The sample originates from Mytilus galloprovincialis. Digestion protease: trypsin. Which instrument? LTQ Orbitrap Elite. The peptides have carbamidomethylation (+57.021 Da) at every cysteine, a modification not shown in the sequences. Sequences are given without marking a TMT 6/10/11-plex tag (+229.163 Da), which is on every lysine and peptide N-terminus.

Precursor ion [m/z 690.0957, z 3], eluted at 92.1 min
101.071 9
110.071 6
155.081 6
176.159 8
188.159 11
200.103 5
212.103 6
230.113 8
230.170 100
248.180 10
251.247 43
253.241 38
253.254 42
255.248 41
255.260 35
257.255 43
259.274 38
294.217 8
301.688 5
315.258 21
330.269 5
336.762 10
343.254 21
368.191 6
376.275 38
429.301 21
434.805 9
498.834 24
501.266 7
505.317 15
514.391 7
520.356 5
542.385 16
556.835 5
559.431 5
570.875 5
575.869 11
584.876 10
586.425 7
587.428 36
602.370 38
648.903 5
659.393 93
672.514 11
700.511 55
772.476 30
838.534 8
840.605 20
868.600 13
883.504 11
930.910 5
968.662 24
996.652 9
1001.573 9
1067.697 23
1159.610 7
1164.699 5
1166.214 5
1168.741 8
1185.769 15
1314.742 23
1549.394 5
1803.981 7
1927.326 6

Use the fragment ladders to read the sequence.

The 3+ precursor at m/z 690.0957 corresponds to a neutral mass of 2067.265 Da.

The y series goes from the C-terminus, and its starting value is water plus a proton (19.018):
y1 376.275: +357.257 = K(+229.16)
y2 505.317: +129.042 = E
y3 602.370: +97.053 = P
y4 659.393: +57.023 = G
y5 772.476: +113.083 = L/I
y7 1001.573: +229.097 = possibly Q + T (order not shown)
End of the y ladder to MH+: 1066.70 = a stretch of undetermined residues

b-ion ladder, read starting at the N-terminus, from a single proton (1.007):
b1 587.428: +586.421 = K(+229.16) with the terminal +229.16
b2 700.511: +113.083 = L/I
b4 868.600: +168.089 = possibly A + P (order not shown)
b5 996.652: +128.052 = Q
b6 1067.697: +71.045 = A
b7 1168.741: +101.044 = T

The complement of y 772.476 lies 128.06 from b 1168.741: Q

Result: KL[gap 168.089]QATQLGPEK, incomplete where a mass is shown. Mass does not tell L from I, so L stands for either.

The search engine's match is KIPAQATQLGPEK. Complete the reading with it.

The gap of 168.089 is PA, calculated 168.090.
The whole peptide comes to 2067.266 Da, against 2067.265 measured.

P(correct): 99%
Explained peaks:
- 101.07: immonium Q
- 230.17: whole tag
- 294.22: b1²⁺
- 301.69: y3²⁺
- 368.19: internal PAQA
- 376.28: y1
- 434.81: b4²⁺
- 498.83: b5²⁺
- 505.32: y2
- 559.43: a1
- 575.87: b7-H2O²⁺
- 584.88: b7²⁺
- 587.43: b1
- 602.37: y3
- 648.90: b8²⁺
- 659.39: y4
- 672.51: a2
- 700.51: b2
- 772.48: y5
- 840.61: a4
- 868.60: b4
- 883.50: y6-NH3
- 968.66: a5
- 996.65: b5
- 1001.57: y7
- 1067.70: b6
- 1168.74: b7